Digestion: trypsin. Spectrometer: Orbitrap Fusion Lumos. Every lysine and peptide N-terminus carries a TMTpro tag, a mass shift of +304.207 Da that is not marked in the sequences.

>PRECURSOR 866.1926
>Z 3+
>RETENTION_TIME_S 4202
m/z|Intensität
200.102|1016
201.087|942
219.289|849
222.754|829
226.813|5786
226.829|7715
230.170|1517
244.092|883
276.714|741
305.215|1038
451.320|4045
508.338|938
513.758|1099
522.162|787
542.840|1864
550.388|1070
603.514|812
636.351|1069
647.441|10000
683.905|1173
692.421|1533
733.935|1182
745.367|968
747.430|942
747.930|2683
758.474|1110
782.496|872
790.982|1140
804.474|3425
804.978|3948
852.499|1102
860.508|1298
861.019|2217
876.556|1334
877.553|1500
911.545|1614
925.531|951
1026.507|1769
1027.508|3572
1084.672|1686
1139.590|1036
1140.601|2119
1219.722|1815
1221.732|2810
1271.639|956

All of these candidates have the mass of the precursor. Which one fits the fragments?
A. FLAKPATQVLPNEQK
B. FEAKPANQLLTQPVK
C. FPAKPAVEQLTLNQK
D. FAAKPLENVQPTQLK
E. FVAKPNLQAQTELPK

FEAKPANQLLTQPVK, option B. b and y ions that find a matching peak: 1 for A, 11 for B, 1 for C, 1 for D and 1 for E.

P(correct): 99%
Explained peaks:
y(1): 451.320
y(2): 550.388
y(3): 647.441
y(5): 876.556
b(4): 1084.672
b(4)^2: 542.840
b(7)^2: 683.905
b(8)^2: 747.930
b(9)^2: 804.474
b(10)^2: 861.019
b(11)^2: 911.545
y(4)-NH3: 758.474
b(10)-NH3^2: 852.499
parent-NH3^3: 860.508
tag ion: 305.215
b(9)^2 isotope: 804.978
y(5) isotope: 877.553